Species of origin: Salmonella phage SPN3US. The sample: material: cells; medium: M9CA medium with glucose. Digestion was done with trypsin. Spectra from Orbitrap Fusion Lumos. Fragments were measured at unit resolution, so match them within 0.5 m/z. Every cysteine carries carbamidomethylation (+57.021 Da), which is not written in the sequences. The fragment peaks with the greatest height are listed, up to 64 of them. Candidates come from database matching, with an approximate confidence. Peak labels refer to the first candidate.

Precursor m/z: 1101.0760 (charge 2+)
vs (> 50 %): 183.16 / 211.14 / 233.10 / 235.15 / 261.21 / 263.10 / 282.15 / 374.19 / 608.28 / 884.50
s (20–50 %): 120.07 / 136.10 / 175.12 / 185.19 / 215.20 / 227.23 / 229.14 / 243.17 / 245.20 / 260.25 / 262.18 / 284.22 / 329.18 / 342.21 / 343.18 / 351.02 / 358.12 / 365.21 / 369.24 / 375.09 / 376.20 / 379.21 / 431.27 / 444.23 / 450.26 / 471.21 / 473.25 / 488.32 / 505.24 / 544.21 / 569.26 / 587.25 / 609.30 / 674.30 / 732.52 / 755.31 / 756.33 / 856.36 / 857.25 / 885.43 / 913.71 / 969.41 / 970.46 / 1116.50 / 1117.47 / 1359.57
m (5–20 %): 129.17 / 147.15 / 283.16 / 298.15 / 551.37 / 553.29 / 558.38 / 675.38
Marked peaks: y1 +R (175.12); y2 +W[Trp->Kynurenin] (365.21); y4 +GE (551.37); y5 +G (608.28); y6 +F (755.31); y7 +T (856.36); y8 +L (969.41); y9 +F (1116.50); y16^2+ (913.71); b2 +YV (263.10); b3 +L (376.20); b4 +P (473.25); b2-H2O (245.20); b3-H2O (358.12); b5-NH3 (569.26); a2 (235.15); a5 (558.38); Imm-F (120.07); y6 isotope (756.33)
Peptide: YVLPLASVNQFLTFGGEW[Trp->Kynurenin]R, probability 90%
Molecular formula: C104H153N25O28
Monoisotopic mass: 2200.1317 Da
Precursor mass error: +2.6 ppm
Intensity explained: 32%
Precursor neutral mass: 2200.137 Da
Residues the ladder does not order: Y1-V2, L5-Q10, G16-E17